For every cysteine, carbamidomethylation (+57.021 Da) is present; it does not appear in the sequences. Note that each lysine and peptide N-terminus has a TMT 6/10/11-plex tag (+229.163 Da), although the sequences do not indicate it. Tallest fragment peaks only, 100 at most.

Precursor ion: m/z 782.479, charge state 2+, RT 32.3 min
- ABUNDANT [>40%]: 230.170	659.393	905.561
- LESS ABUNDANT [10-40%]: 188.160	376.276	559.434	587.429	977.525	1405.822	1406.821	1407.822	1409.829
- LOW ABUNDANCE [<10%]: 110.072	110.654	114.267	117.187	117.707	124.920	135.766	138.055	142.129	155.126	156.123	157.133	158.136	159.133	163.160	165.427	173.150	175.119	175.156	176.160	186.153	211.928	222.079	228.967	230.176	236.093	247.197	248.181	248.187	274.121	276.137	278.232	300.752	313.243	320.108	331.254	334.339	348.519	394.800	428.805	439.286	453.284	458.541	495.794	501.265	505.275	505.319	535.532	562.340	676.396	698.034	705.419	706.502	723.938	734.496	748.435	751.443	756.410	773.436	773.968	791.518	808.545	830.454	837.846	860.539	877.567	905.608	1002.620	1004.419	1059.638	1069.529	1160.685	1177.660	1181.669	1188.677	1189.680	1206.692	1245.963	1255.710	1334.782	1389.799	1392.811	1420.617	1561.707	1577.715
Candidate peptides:
#1 KFGNPGEK: 99%
Mods: only the fixed ones; Matched intensity: 55%; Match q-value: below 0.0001; Protein match: Probable ATP-dependent RNA helicase DDX5 (DDX5, P17844); Species: Homo sapiens; Precursor neutral mass: 1562.943 Da
What each peak is: whole tag 230.170, y1 376.276, b4++ 453.284, y2 505.319, a1 559.434, y3 562.340, b1 587.429, y4 659.393, a2 706.502, b2 734.496, y5-NH3 756.410, y5 773.436, p-NH3++ 773.968, b3 791.518, y6 830.454, a4 877.567, b4 905.561, y7 977.525, b5 1002.620, b6 1059.638, a7 1160.685, b7 1188.677

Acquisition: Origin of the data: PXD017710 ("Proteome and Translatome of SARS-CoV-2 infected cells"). The sample material stems from Homo sapiens. For digestion, trypsin was used. Acquired on Q Exactive HF with HCD.